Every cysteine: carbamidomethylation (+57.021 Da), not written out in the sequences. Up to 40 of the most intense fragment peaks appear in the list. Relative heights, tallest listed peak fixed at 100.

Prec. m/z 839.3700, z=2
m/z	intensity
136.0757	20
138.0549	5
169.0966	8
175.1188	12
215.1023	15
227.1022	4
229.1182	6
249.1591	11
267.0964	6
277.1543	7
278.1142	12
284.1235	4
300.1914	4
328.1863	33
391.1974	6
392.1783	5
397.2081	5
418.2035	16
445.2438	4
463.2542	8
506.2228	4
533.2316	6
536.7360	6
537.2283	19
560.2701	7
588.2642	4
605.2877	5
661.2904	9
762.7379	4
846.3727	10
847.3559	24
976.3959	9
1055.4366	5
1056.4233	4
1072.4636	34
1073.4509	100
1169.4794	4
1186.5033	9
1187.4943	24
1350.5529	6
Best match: VDLYNPEGQ(deam)QDQDR
Certainty: 95%
Mods: deamidation on Q9
Chemical formula: C69H104N20O29
Cleavages seen: 10 of 13
Residues whose order the peaks leave open: V1-D2, G8-Q9, Q12-D13
Marked peaks: Imm-Y 136.0757, y1 175.1188, b2 215.1023, internal-PE 227.1022, internal-DL 229.1182, internal-LY-CO 249.1591, internal-LY 277.1543, internal-YN 278.1142, internal-PEG 284.1235, a3 300.1914, b3 328.1863, internal-LYN 391.1974, internal-DLY 392.1783, y3 418.2035, internal-DLYN 506.2228, y4 533.2316, y9++ 537.2283, b5-NH3 588.2642, b5 605.2877, y5 661.2904, y7 847.3559, y8 976.3959, y9-H2O 1055.4366, y9-NH3 1056.4233, y9 1073.4509, y10-H2O 1169.4794, y10 1187.4943, y11 1350.5529

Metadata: The sample was obtained from Homo sapiens. Experimental condition: material: ejaculated spermatozoa. Protease used: trypsin. Ion dissociation was performed by HCD.